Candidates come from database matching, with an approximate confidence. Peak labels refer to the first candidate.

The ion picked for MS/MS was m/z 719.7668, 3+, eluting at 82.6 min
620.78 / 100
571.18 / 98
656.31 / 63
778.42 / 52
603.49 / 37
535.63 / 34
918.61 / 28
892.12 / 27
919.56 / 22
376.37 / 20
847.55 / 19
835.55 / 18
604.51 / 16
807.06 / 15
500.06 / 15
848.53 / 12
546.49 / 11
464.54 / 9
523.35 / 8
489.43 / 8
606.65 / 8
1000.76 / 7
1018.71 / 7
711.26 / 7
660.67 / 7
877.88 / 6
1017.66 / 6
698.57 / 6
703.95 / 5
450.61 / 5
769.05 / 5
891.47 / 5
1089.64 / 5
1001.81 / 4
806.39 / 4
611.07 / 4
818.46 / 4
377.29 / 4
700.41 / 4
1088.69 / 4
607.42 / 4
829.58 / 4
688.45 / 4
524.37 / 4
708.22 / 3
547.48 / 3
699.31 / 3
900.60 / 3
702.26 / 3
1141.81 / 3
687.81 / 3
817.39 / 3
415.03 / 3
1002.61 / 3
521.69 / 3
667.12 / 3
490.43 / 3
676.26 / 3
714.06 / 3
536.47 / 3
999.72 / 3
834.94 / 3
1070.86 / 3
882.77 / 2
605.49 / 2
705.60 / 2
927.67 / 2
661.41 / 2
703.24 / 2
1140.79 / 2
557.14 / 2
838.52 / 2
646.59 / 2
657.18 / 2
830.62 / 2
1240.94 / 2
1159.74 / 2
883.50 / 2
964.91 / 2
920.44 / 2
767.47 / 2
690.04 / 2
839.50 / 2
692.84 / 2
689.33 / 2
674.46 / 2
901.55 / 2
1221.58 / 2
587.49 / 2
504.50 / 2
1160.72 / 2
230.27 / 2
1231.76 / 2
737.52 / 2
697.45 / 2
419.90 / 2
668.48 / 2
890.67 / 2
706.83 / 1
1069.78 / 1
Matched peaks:
620.78 b9++
571.18 b8++
656.31 b10++
778.42 b12++
603.49 y4
535.63 b7++
918.61 y7
376.37 y1
847.55 y6
604.51 y4 iso1
500.06 b6++
848.53 y6 iso1
546.49 y3
464.54 b5++
489.43 y2
1017.66 y8
377.29 y1 iso1
1088.69 y9
829.58 y6-H2O
547.48 y3 iso1
900.60 y7-H2O
490.43 y2 iso1
927.67 b5
1140.79 b8
646.59 a2
1159.74 y10
901.55 y7-H2O iso1
587.49 b1
1160.72 y10 iso1
1069.78 b7
Assignment: [TMT6plex]-K[TMT6plex]SPGVAAAVAEDGGLK[TMT6plex] (0.99)
Molecular formula: C87[13C]12H168N21[15N]3O28
Precursor mass error: +0.6 ppm
Backbone bonds with an ion: 11 of 15
Taxon: Homo sapiens
Measured neutral mass: 2156.279 Da

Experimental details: Taxon: Homo sapiens. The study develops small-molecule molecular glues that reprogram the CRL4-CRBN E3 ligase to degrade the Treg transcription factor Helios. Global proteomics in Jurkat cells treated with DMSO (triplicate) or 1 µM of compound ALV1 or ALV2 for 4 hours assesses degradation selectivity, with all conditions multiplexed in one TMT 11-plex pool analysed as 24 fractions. The sample: run type: fraction series; strain: Jurkat; material: cells; health: T-cell acute lymphoblastic leukemia cell line; time: 4 hours; tmt channels: vehicle (DMSO) x3, ALV1 1 µM, ALV2 1 µM; fraction: 17. Proteolytic enzyme: trypsin. Acquisition: CID on Orbitrap Fusion Lumos. Fragment m/z values are accurate only to about 0.5.